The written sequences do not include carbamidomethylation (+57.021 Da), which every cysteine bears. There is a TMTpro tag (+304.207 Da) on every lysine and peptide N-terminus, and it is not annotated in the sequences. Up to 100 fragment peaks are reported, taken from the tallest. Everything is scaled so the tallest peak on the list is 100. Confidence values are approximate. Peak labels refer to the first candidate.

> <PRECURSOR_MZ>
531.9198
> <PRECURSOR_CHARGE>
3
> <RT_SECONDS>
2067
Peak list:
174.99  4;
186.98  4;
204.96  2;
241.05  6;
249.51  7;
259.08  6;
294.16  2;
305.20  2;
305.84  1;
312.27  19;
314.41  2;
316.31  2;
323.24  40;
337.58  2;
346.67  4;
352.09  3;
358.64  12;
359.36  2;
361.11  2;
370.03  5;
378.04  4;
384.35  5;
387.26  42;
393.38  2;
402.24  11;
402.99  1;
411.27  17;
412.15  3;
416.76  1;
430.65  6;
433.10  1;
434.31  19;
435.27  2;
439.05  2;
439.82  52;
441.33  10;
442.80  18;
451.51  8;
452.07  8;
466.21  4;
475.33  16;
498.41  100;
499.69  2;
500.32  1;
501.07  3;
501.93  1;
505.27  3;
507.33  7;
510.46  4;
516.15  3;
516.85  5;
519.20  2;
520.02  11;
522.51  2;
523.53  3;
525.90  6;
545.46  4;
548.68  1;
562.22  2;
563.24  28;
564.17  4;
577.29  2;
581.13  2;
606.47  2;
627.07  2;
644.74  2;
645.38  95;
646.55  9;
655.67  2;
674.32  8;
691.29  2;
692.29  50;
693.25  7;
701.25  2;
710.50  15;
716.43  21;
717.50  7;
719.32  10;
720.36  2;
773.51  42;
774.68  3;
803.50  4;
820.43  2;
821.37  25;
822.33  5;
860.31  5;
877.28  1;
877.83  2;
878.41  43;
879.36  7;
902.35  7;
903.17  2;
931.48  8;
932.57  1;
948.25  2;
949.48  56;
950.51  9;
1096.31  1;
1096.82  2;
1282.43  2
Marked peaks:
312.27  y2 +HR
441.33  y3 +E
498.41  y4 +G
645.38  y5 +F
323.24  y5^2
716.43  y6 +A
358.64  y6^2
773.51  y7 +G
387.26  y7^2
902.35  y8 +E
451.51  y8^2
434.31  b1 +E
563.24  b2 +E
692.29  b3 +E
821.37  b4 +E
411.27  b4^2
878.41  b5 +G
439.82  b5^2
949.48  b6 +A
475.33  b6^2
710.50  b10^2
442.80  y8-18^2
674.32  b3-18
803.50  b4-18
931.48  b6-18
435.27  b1 13C
564.17  b2 13C
646.55  y5 13C
693.25  b3 13C
717.50  y6 13C
774.68  y7 13C
822.33  b4 13C
879.36  b5 13C
903.17  y8 13C
932.57  b6-18 13C
950.51  b6 13C
ID: EEEEGAFGEHR
P(correct): 99%
Formula: C61[13C]7H101N17[15N]2O25
Bond coverage: 10 of 10
Protein: Microtubule-associated protein 2 (Map2, P20357)
Residues: 52-62
Protein's organism: Mus musculus
Precursor neutral mass: 1592.738 Da
Stretches of unproven order: none

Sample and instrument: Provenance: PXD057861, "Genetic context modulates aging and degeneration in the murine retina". The sample was prepared from Mus musculus. Experimental condition: material: retina; mixed conditions: nine mouse strains at 4, 12 and 18 months, both sexes, plus pooled carrier channel. Proteins were proteolysed with trypsin. MS2 spectra: CID, acquired on Orbitrap Eclipse. Fragment tolerance: 0.5 m/z.